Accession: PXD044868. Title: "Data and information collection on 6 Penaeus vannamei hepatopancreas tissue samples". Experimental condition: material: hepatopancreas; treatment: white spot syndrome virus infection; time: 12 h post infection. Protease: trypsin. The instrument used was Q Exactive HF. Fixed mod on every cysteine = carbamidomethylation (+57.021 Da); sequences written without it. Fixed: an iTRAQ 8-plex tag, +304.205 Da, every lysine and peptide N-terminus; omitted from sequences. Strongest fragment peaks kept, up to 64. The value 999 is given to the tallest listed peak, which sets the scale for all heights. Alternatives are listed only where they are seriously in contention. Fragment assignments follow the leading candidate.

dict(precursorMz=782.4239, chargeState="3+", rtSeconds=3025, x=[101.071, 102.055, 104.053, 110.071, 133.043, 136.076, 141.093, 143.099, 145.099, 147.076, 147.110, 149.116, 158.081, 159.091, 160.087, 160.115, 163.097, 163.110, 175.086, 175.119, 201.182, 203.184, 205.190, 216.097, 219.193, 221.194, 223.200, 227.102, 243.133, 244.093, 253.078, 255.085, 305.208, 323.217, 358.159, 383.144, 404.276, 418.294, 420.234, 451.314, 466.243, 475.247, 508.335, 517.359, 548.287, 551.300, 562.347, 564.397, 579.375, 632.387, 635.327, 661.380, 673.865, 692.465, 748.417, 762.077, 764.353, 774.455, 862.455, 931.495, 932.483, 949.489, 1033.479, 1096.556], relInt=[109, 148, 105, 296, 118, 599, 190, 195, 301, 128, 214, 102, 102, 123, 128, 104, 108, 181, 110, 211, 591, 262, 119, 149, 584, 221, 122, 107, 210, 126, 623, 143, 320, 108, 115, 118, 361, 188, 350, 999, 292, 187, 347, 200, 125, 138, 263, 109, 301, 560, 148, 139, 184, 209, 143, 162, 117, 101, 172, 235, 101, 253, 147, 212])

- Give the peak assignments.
  101.071 [immonium Q]; 102.055 [immonium E]; 216.097 [internal AGS]; 358.159 [internal LED]; 420.234 [b1]; 451.314 [y1]; 548.287 [b3]; 562.347 [y2-NH3]; 579.375 [y2]; 635.327 [b4]; 692.465 [y3]; 748.417 [b5]; 862.455 [b6]; 931.495 [b7-H2O]; 949.489 [b7]; 1096.556 [b8]

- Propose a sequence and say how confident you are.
  DAGSLNSFLEDAEIQK (99%)

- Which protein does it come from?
  Uncharacterized protein (C7M84_024939, A0A3R7PZC7), residues 85 to 100.

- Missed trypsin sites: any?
  Zero missed sites.

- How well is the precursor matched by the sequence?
  Against the calculated m/z of 782.4197, the error is +5.4 ppm.